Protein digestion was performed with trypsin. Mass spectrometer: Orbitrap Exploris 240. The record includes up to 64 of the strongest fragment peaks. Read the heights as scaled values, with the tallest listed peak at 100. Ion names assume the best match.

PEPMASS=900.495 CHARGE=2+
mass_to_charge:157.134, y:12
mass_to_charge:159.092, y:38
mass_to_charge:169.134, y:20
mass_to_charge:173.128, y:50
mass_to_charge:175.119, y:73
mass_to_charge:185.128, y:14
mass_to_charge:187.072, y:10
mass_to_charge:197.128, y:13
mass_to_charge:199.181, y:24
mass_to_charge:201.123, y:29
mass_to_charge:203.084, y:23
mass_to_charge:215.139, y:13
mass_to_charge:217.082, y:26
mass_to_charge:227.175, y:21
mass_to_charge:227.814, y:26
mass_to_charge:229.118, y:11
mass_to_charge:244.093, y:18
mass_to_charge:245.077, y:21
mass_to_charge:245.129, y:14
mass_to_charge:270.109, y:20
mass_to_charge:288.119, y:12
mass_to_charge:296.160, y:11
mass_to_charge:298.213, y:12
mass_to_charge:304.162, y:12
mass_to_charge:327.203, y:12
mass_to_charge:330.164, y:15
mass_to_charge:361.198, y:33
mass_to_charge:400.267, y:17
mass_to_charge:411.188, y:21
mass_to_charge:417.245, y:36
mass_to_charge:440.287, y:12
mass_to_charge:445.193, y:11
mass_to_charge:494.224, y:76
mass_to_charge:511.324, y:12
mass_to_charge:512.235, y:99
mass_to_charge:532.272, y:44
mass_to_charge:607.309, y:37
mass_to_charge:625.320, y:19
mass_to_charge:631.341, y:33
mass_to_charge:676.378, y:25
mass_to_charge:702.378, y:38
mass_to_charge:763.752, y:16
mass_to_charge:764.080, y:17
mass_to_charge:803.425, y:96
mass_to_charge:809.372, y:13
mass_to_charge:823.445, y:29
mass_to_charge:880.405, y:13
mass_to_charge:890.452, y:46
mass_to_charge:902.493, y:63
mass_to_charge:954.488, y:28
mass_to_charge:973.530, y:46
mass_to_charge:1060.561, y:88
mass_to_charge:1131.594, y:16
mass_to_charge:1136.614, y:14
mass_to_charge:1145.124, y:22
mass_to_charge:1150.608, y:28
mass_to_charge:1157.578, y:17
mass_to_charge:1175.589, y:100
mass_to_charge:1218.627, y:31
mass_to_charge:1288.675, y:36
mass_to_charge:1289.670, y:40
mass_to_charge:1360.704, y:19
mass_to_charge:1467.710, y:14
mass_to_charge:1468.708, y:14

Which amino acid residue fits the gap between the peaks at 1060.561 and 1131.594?
The difference is 71.033, which corresponds to alanine (A), residue mass 71.037.

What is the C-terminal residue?
Arginine (R)

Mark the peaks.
[(175.119, "y1 +R"), (361.198, "y2 +W"), (890.452, "y7"), (1060.561, "y9 +GI"), (1131.594, "y10 +A"), (1218.627, "y11 +S"), (1289.670, "y12 +A"), (1360.704, "y13 +A"), (185.128, "b2 +AL"), (298.213, "b3 +L"), (440.287, "b5 +AA"), (511.324, "b6 +A"), (157.134, "a2"), (327.203, "internal-LAAA"), (159.092, "imm. W")]

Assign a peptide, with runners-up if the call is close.
ALLAAAASAGIPVFADWR
Match confidence: 0.99